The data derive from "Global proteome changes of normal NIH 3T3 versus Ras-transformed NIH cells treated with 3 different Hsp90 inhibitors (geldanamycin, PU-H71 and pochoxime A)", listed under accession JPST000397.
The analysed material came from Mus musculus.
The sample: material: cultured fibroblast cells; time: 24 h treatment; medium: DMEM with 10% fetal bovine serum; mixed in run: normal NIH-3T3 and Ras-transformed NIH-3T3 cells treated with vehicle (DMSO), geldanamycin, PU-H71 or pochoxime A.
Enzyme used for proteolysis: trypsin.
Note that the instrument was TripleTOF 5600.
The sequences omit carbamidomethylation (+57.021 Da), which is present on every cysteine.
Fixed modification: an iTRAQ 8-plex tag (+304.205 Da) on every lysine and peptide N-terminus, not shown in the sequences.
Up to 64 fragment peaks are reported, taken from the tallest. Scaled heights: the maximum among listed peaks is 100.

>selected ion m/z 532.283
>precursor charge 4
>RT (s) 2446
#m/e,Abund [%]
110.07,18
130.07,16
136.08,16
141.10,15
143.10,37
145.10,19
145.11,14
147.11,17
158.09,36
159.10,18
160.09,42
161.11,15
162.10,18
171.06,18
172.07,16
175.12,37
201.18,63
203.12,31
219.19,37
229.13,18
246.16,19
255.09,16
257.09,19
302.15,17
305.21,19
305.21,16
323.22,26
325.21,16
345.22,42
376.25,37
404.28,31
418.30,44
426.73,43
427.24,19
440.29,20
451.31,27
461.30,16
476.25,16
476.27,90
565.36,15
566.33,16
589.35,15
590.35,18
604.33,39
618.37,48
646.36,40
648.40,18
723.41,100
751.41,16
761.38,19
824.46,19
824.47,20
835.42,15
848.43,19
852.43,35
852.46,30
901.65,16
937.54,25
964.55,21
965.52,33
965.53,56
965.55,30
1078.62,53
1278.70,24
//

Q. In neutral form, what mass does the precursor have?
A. The calculation (m/z − 1.00728) × 4 returns 2125.103 Da.

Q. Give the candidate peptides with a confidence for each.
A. RFDEILEASDGIMVAR (99%)

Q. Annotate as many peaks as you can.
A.
m/z 175.12: y1
m/z 246.16: y2
m/z 345.22: y3
m/z 476.27: y4
m/z 589.35: y5
m/z 646.36: y6
m/z 848.43: y8
m/z 723.41: b3
m/z 852.46: b4
m/z 426.73: b4²⁺
m/z 965.53: b5
m/z 1078.62: b6
m/z 604.33: b7²⁺
m/z 1278.70: b8
m/z 158.09: y1-NH3
m/z 229.13: y2-NH3
m/z 835.42: b4-NH3
m/z 824.46: a4
m/z 937.54: a5
m/z 302.15: internal GIM
m/z 305.21: tag ion